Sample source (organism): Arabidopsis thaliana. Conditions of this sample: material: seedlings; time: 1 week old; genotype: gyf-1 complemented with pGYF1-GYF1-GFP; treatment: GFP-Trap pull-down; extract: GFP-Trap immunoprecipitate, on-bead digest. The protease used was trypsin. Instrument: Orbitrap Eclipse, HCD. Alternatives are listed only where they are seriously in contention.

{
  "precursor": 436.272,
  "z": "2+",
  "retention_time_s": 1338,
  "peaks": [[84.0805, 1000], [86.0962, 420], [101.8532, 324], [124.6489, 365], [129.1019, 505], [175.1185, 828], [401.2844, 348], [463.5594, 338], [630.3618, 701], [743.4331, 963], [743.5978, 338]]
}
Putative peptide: KINDLIR (moderate) / KLNDLIR (very low) / KLNVELR (very low)
Ion assignments, assuming the first:
imm K-NH3: 84.0805
imm L/I: 86.0962
y1: 175.1185
y3: 401.2844
y5: 630.3618
y6: 743.4331